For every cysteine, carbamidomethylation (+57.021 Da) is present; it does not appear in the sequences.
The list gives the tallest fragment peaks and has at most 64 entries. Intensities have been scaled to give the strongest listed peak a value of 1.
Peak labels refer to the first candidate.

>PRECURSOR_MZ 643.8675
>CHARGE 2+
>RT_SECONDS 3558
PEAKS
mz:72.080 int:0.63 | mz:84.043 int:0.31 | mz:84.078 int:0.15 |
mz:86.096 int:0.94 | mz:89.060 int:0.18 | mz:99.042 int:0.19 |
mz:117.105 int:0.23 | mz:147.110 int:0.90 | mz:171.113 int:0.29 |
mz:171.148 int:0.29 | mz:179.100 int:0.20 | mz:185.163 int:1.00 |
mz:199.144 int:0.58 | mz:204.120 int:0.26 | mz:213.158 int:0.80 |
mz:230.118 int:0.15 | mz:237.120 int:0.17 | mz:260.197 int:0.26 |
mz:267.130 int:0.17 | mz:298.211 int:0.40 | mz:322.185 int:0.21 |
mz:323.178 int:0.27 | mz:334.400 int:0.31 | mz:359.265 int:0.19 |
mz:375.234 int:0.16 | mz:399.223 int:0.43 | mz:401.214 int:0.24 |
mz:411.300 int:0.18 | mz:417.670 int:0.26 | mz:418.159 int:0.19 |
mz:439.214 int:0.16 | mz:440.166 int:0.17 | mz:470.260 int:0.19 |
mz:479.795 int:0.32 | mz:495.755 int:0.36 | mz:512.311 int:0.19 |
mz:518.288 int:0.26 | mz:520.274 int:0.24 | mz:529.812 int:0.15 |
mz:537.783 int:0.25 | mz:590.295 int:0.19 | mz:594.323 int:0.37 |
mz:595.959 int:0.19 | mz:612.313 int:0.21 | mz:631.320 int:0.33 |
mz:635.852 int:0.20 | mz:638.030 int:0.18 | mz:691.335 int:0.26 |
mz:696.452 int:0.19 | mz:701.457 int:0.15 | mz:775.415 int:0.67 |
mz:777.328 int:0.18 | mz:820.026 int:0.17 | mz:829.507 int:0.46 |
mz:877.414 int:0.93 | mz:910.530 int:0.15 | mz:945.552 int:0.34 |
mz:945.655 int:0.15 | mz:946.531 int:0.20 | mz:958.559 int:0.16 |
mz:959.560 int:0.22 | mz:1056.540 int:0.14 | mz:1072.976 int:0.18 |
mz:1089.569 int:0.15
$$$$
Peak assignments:
185.163	a2
86.096	imm L/I
147.110	y1
213.158	b2
775.415	y7
72.080	imm V
399.223	b4
594.323	y11(2+)
84.043	imm E-H2O
518.288	y4
537.783	y10(2+)
512.311	b5
1056.540	y10-H2O
Sequences that fit:
1. VIEGIASVELEK (90%)
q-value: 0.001 | Source protein: Uncharacterized protein (L484_003497, W9SEN2)

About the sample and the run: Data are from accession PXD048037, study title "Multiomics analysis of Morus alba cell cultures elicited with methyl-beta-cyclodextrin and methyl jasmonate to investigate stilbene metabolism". The biological material was derived from Morus alba. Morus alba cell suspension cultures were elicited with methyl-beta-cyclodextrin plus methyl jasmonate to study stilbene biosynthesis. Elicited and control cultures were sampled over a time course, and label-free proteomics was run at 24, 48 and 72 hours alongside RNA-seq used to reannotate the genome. The sample: material: suspension culture cells; extract: total protein, phenol extraction, tryptic digest. The proteins were cleaved with trypsin. Acquisition details: instrument 6550 iFunnel Q-TOF LC/MS, fragmentation CID.